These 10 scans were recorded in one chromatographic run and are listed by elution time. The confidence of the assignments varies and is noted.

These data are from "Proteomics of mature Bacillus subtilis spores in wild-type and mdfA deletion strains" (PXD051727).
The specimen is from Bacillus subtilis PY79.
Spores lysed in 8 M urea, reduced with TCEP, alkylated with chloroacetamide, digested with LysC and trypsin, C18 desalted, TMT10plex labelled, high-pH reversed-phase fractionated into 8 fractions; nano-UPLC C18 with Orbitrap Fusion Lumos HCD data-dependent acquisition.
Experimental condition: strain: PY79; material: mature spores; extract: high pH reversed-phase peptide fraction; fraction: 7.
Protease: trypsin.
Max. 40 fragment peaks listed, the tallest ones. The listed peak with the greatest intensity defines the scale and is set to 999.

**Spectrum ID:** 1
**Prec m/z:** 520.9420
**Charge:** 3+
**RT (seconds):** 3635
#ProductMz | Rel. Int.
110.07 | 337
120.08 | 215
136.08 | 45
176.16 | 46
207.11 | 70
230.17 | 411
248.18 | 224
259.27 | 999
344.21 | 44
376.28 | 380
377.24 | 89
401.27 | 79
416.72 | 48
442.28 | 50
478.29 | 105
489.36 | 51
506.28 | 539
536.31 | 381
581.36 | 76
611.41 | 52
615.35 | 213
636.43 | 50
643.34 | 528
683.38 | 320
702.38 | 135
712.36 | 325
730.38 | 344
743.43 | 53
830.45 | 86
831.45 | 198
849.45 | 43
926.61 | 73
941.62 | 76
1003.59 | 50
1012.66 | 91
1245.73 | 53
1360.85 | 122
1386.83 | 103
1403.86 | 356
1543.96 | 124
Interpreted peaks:
mz,ion
376.28,y1 +K[TMT6plex]
536.31,y2 +C[Carbamidomethyl]
683.38,y3 +F
830.45,y4 +F
377.24,b1 +[TMT6plex]-F
506.28,b2 +E
643.34,b3 +H
730.38,b4 +S
712.36,b4-H2O
478.29,a2
615.35,a3
702.38,a4
110.07,immonium H
120.08,immonium F
230.17,cleaved tag
831.45,y4 isotope
Putative peptide: [TMT6plex]-FEHSFFC[Carbamidomethyl]K[TMT6plex] at M+1
Probability correct: 99%
Modified residues: a TMT 6/10/11-plex tag on the N-terminus, carbamidomethylation on C7 and a TMT 6/10/11-plex tag on K8
Chemical formula: C68[13C]8H108N14[15N]2O17S
Monoisotopic mass: 1558.8008 Da
Source protein: Sulfate adenylyltransferase (sat, O34764)

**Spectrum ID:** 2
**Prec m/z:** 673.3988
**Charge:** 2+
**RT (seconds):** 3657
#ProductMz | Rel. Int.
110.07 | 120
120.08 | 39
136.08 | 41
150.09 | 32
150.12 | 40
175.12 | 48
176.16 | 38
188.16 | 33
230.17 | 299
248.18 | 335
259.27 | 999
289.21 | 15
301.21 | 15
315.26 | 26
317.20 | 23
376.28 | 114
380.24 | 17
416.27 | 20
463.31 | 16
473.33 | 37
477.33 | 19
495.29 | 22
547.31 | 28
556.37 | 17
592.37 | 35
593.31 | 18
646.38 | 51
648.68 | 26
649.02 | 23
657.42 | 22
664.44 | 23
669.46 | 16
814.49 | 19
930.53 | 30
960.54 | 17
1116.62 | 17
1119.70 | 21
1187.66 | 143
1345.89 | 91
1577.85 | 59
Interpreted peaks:
mz,ion
175.12,y1 +R
317.20,b1 +[TMT6plex]-S
416.27,b2 +V
547.31,b3 +M
646.38,b4 +V
960.54,b8
289.21,a1
230.17,cleaved tag
Putative peptide: [TMT6plex]-SVMVLGSGPIR at M+1
Probability correct: 85%
Modified residues: a TMT 6/10/11-plex tag on the N-terminus
Chemical formula: C56[13C]4H106N15[15N]O16S
Monoisotopic mass: 1343.7798 Da
Source protein: Carbamoyl phosphate synthase pyrimidine-specific large chain (pyrAB, P25994)

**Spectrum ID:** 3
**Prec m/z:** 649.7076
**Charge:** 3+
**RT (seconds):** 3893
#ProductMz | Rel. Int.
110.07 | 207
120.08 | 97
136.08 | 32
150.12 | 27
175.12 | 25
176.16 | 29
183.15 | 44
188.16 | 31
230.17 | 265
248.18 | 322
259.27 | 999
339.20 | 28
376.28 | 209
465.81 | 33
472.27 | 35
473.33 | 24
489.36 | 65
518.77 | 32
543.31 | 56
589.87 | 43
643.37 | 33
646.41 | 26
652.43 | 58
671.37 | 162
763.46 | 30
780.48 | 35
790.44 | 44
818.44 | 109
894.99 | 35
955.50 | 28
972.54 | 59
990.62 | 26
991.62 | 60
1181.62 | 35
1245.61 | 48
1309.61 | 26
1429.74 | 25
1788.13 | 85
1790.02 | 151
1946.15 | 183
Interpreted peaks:
mz,ion
376.28,y1 +K[TMT6plex]
489.36,y2 +L
652.43,y3 +Y
780.48,y4 +Q
990.62,y6 +PL
472.27,b2 +[TMT6plex]-NQ
543.31,b3 +A
671.37,b4 +Q
818.44,b5 +F
955.50,b6 +H
763.46,y4-NH3
643.37,a4
790.44,a5
339.20,internal-PLQ
110.07,immonium H
120.08,immonium F
136.08,immonium Y
230.17,cleaved tag
991.62,y6 isotope
Putative peptide: [TMT6plex]-NQAQFHPLQYLK[TMT6plex] at M+2
Probability correct: 99%
Modified residues: a TMT 6/10/11-plex tag on the N-terminus and a TMT 6/10/11-plex tag on K12
Chemical formula: C85[13C]8H143N21[15N]2O22
Monoisotopic mass: 1944.0987 Da
Source protein: Putative Rieske 2Fe-2S iron-sulfur protein YhfW (yhfW, O07622)

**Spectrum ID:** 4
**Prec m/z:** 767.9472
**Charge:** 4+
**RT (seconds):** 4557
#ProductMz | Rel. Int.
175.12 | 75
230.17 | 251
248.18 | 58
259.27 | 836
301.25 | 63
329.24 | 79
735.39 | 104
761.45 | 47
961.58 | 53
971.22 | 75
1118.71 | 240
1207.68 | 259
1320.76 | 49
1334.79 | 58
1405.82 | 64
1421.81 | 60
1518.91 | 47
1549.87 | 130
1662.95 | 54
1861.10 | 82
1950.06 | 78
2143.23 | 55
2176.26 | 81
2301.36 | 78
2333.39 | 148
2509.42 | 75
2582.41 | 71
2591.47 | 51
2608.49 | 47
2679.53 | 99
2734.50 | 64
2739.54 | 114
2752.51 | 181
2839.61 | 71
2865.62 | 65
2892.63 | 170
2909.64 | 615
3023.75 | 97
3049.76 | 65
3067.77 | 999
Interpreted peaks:
mz,ion
175.12,y1 +R
761.45,y7
1118.71,y8 +K[TMT6plex]
1334.79,y10 +TD
1405.82,y11 +A
1518.91,y12 +L
1861.10,y15 +LTQ
2333.39,y17 +K[TMT6plex]D
2739.54,y21
329.24,b1 +[TMT6plex]-V
735.39,b5
1207.68,b7 +K[TMT6plex]D
1320.76,b8 +L
1421.81,b9 +T
1549.87,b10 +Q
1662.95,b11 +L
1950.06,b14 +ATD
2509.42,b17 +K[TMT6plex]TT
2608.49,b18 +V
2679.53,b19 +A
2591.47,b18-NH3
301.25,a1
3067.77,precursor
230.17,cleaved tag
Putative peptide: [TMT6plex]-VFSGDK[TMT6plex]DLTQLATDK[TMT6plex]TTVAITR at M+1
Probability correct: 99%
Modified residues: a TMT 6/10/11-plex tag on the N-terminus, a TMT 6/10/11-plex tag on K6 and a TMT 6/10/11-plex tag on K15
Chemical formula: C127[13C]12H234N31[15N]3O42
Monoisotopic mass: 3066.7534 Da
Source protein: DNA polymerase I (polA, O34996)

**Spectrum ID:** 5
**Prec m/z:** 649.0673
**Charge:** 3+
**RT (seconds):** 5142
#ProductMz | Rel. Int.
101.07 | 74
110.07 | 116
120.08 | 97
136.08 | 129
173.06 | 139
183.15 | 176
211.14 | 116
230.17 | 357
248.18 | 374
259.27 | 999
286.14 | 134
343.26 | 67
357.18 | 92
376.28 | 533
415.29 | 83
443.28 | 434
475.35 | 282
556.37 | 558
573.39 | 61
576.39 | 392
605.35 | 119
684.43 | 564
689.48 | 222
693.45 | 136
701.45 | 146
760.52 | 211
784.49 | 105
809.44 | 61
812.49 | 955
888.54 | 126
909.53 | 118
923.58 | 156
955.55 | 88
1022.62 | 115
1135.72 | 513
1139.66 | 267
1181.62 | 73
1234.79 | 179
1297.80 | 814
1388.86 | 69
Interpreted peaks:
mz,ion
376.28,y1 +K[TMT6plex]
475.35,y2 +V
576.39,y3 +T
689.48,y4 +L
760.52,y5 +A
923.58,y6 +Y
443.28,b3 +[TMT6plex]-GGV
556.37,b4 +L
684.43,b5 +Q
812.49,b6 +Q
909.53,b7 +P
1022.62,b8 +L
415.29,a3
784.49,a6
183.15,internal-PL-CO
211.14,internal-PL
101.07,immonium Q
136.08,immonium Y
230.17,cleaved tag
Putative peptide: [TMT6plex]-GGVLQQPLYALTVK[TMT6plex]
Probability correct: 99%
Modified residues: a TMT 6/10/11-plex tag on the N-terminus and a TMT 6/10/11-plex tag on K14
Chemical formula: C85[13C]8H155N19[15N]2O23
Monoisotopic mass: 1944.1814 Da
Precursor mass error: -0.7 ppm
Source protein: General stress protein Ctc (ctc, P14194)
Peptide ends: one end was not made by the enzyme

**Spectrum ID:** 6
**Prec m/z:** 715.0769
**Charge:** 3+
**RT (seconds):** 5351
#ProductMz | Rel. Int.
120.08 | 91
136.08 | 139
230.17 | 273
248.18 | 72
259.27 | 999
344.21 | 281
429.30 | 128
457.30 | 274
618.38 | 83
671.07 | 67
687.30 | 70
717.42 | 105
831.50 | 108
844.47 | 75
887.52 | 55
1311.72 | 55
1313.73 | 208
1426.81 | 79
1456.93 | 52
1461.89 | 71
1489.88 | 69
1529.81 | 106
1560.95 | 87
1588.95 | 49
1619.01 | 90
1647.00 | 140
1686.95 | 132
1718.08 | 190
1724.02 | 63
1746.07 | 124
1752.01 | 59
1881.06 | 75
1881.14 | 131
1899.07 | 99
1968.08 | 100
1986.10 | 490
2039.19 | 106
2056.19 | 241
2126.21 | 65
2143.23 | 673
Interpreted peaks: no assignments
Putative peptide: no confident match

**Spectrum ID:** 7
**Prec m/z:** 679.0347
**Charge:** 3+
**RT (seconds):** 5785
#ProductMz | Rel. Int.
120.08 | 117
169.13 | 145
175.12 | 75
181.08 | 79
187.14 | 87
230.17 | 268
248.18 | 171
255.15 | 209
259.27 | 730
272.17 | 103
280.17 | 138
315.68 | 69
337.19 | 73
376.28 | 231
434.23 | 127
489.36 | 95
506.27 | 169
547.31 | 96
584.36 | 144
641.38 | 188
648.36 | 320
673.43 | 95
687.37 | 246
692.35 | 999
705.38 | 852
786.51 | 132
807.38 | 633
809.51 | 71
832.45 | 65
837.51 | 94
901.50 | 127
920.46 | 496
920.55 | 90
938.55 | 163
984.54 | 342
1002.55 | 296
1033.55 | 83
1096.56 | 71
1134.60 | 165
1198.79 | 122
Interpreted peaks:
mz,ion
175.12,y1 +R
272.17,y2 +P
506.27,y4 +SF
692.35,y5 +W
807.38,y6 +N[Deamidated]
920.46,y7 +L
1033.55,y8 +I
1134.60,y9 +T
434.23,b2 +[TMT6plex]-GM[Oxidation]
547.31,b3 +L
648.36,b4 +T
705.38,b5 +G
901.50,b7 +PV
1002.55,b8 +T
255.15,y2-NH3
584.36,b4-CH4SO
641.38,b5-CH4SO
687.37,b5-H2O
837.51,b7-CH4SO
938.55,b8-CH4SO
984.54,b8-H2O
120.08,immonium F
230.17,cleaved tag
Putative peptide: [TMT6plex]-GM[Oxidation]LTGPVTILN[Deamidated]WSFPR
Probability correct: 99%
Modified residues: a TMT 6/10/11-plex tag on the N-terminus, oxidation on M2 and deamidation on N11
Chemical formula: C91[13C]4H148N21[15N]O25S
Monoisotopic mass: 2034.0811 Da
Precursor mass error: +0.6 ppm
Source protein: 5-methyltetrahydropteroyltriglutamate--homocysteine methyltransferase (metE, P80877)

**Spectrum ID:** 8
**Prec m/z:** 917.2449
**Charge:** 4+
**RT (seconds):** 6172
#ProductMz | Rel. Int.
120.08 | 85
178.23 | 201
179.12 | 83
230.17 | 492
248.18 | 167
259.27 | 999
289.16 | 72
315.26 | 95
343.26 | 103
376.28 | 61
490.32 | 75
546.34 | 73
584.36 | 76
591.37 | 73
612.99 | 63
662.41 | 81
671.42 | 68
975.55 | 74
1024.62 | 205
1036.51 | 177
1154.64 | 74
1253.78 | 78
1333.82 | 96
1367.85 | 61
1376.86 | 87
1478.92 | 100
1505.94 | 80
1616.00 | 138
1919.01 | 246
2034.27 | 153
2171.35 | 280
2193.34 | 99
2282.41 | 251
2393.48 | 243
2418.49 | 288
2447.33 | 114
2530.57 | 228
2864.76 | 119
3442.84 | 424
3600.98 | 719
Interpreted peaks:
mz,ion
289.16,y2 +NR
1036.51,y9
1919.01,y15
343.26,b1 +[TMT6plex]-I
490.32,b2 +F
591.37,b3 +T
1154.64,b8
315.26,a1
120.08,immonium F
230.17,cleaved tag
Putative peptide: [TMT6plex]-IFTSFTLDM[Oxidation]SK[TMT6plex]PEAIK[TMT6plex]DSAAELFENR at M+2
Probability correct: 90%
Modified residues: a TMT 6/10/11-plex tag on the N-terminus, oxidation on M9, a TMT 6/10/11-plex tag on K11 and a TMT 6/10/11-plex tag on K16
Chemical formula: C156[13C]12H266N35[15N]3O50S
Monoisotopic mass: 3662.9474 Da
Source protein: 2-dehydro-3-deoxy-D-gluconate 5-dehydrogenase (kduD, P50842)

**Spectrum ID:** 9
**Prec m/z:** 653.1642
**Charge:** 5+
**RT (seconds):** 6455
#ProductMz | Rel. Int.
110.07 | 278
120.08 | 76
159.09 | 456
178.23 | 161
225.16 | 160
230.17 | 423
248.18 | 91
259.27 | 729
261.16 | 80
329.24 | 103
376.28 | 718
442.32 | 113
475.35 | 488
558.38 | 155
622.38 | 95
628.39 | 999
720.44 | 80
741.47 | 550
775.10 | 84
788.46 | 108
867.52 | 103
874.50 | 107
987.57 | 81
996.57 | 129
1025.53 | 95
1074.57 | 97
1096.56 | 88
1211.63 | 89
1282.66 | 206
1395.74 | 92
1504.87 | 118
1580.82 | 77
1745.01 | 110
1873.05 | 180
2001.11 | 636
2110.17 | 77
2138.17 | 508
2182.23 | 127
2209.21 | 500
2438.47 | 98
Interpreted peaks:
mz,ion
376.28,y1 +K[TMT6plex]
475.35,y2 +V
622.38,y3 +M[Oxidation]
329.24,b1 +[TMT6plex]-V
442.32,b2 +L
628.39,b4 +AD
741.47,b5 +L
1873.05,b13
2001.11,b14 +Q
2138.17,b15 +H
2209.21,b16 +A
558.38,y3-CH4SO
874.50,y6-CH4SO
996.57,b7-H2O
2110.17,a15
110.07,immonium H
159.09,immonium W
230.17,cleaved tag
Putative peptide: [TMT6plex]-VLADLWSVASK[TMT6plex]DEQHAIANMM[Oxidation]VK[TMT6plex] at M+2
Probability correct: 80%
Could also be: [TMT6plex]-VLADLWSVASK[TMT6plex]DEQHAIANM[Oxidation]MVK[TMT6plex] at M+2, probability 15%
The peaks do not settle the modification site.
Source protein: Uncharacterized protein YmfJ (ymfJ, O31768)

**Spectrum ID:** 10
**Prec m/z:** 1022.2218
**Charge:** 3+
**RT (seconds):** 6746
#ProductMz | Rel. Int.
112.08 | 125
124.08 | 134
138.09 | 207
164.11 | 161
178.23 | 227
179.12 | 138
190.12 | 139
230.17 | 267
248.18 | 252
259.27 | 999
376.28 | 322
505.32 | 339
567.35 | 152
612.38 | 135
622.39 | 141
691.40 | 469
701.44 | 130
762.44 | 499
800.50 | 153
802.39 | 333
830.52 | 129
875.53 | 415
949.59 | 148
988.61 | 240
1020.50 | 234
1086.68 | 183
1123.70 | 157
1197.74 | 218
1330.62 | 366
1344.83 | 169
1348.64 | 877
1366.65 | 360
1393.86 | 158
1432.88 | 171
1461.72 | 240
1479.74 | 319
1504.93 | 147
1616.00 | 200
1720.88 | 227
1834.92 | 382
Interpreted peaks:
mz,ion
376.28,y1 +K[TMT6plex]
505.32,y2 +E
691.40,y3 +W
762.44,y4 +A
875.53,y5 +L
988.61,y6 +L
802.39,b5
1020.50,b7 +FA
1366.65,b11
1479.74,b12 +L
1720.88,b14 +IQ
1834.92,b15 +N
1348.64,b11-H2O
1461.72,b12-H2O
230.17,cleaved tag
Putative peptide: [TMT6plex]-ARDDDFAATSSLIQNLQLLAWEK[TMT6plex] at M+1
Probability correct: 95%
Modified residues: a TMT 6/10/11-plex tag on the N-terminus and a TMT 6/10/11-plex tag on K23
Chemical formula: C131[13C]8H221N33[15N]2O42
Monoisotopic mass: 3062.6442 Da
Source protein: Putative NAD(P)H nitroreductase YfhC (yfhC, O31571)